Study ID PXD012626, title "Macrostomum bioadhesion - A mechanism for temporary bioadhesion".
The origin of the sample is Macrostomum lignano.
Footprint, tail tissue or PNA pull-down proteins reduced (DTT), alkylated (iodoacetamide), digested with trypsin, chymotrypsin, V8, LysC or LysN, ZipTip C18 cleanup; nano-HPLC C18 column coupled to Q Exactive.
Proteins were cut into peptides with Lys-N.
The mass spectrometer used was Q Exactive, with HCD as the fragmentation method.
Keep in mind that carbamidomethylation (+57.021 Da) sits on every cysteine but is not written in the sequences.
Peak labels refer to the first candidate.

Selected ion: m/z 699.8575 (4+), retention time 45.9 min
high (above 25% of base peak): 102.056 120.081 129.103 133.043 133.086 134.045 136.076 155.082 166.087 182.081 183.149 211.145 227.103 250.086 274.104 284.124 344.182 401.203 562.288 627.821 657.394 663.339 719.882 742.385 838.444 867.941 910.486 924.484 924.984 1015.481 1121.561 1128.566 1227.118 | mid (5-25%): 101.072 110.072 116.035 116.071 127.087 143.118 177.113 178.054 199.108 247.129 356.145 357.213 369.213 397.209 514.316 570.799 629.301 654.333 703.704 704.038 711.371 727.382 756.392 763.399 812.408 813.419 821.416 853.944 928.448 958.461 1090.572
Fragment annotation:
m/z 134.05: y1
m/z 247.13: y2
m/z 344.18: y3
m/z 401.20: y4
m/z 129.10: b2++
m/z 657.39: b6
m/z 570.80: b10++
m/z 627.82: b11++
m/z 663.34: b12++
m/z 719.88: b13++
m/z 763.40: b14++
m/z 703.70: b19+++
m/z 1090.57: b20++
m/z 727.38: b20+++
m/z 756.39: b21+++
m/z 1227.12: b23++
m/z 116.04: y1-H2O
m/z 369.21: b7-NH3++
m/z 562.29: b10-NH3++
m/z 654.33: b12-H2O++
m/z 711.37: b13-NH3++
m/z 274.10: int. SDA
m/z 284.12: int. EGP
m/z 356.15: int. PEE
m/z 397.21: int. EGPL
m/z 101.07: imm(Q)
m/z 102.06: imm(E)
m/z 704.04: b19+++ iso1
Top hit: KKADLTPEEQNALSDALRQASEGPLD
Assignment confidence: 0.99
Next best: none in contention
Modified residues: none
Theoretical neutral mass: 2795.3937 Da
Mass error: +2.6 ppm
Explained intensity: 46%
Cleavages seen: 14 of 25
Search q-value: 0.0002
Neutral mass: 2795.401 Da